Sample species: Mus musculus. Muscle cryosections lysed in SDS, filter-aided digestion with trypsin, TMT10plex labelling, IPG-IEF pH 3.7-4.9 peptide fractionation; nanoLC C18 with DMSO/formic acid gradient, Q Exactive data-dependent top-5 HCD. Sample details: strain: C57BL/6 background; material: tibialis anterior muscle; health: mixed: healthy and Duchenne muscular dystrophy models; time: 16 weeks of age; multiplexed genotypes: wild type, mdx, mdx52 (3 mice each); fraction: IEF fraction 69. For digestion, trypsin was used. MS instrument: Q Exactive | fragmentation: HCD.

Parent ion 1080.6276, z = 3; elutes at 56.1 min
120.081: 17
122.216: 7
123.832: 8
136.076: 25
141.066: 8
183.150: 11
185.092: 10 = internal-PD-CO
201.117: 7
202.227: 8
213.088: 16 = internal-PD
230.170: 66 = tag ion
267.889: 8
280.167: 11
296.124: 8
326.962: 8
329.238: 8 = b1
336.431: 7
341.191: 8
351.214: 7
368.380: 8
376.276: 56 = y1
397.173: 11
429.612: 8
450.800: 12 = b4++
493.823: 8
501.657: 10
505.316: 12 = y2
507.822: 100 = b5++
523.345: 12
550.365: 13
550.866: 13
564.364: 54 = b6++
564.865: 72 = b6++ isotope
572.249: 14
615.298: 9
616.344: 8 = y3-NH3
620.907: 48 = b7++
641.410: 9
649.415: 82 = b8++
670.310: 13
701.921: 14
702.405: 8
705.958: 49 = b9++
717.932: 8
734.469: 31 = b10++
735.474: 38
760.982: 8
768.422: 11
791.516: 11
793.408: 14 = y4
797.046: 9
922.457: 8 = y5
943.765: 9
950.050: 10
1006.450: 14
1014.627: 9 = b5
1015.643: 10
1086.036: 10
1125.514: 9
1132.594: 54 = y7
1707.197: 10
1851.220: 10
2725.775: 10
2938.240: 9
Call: (+229.16)-VK(+229.16)AE(+14.02)NIIGLGLPDTTIPIEC(+57.02)QEK(+229.16)
Match confidence: fairly confident
Molecular formula: C136[13C]12H250N31[15N]3O43S
Calculated monoisotopic mass: 3238.8455 Da
Matched intensity: 59%
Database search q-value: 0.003
Protein: Titin (Ttn, A2ASS6)
Residues: 19271-19293
Organism: Mus musculus
Order taken from the database: K2-E4, L11-I16, P17-I18, C20-Q21